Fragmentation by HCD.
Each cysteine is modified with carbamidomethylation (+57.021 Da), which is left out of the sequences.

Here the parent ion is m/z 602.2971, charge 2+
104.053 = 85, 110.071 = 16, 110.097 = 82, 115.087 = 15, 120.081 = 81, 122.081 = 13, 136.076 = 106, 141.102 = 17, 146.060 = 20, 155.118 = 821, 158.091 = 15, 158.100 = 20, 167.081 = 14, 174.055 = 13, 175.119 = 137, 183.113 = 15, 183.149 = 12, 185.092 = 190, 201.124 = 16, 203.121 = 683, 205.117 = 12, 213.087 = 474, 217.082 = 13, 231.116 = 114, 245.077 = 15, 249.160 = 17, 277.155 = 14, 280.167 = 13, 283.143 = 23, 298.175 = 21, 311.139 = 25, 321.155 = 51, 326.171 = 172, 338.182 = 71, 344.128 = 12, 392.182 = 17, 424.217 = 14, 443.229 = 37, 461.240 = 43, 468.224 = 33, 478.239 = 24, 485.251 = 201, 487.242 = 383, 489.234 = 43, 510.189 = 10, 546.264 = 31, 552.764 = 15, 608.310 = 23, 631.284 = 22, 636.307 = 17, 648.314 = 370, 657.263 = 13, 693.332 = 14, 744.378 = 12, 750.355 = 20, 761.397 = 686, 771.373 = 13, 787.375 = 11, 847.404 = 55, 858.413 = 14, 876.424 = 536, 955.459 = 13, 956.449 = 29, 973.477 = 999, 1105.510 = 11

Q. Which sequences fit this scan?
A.
#1 VMPDLYFYR	confident

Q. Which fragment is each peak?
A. y1 +R = 175.119 | y2 +Y = 338.182 | y3 +F = 485.251 | y4 +Y = 648.314 | y5 +L = 761.397 | y6 +D = 876.424 | y7 +P = 973.477 | y7^2+ = 487.242 | y8^2+ +M = 552.764 | b2 +VM = 231.116 | y1-NH3 = 158.091 | y2-NH3 = 321.155 | y3-NH3 = 468.224 | y4-NH3 = 631.284 | y5-NH3 = 744.378 | y6-H2O = 858.413 | y7-H2O = 955.459 | y7-NH3 = 956.449 | y7-H2O^2+ = 478.239 | a2 = 203.121 | internal PD-CO = 185.092 | internal PD = 213.087 | internal LY-CO = 249.160 | internal LY = 277.155 | internal YF-CO = 283.143 | internal YF = 311.139 | internal PDL = 326.171 | internal MPD = 344.128 | internal DLY = 392.182 | internal PDLY = 489.234 | internal PDLYF = 636.307 | immonium M = 104.053 | immonium F = 120.081 | immonium Y = 136.076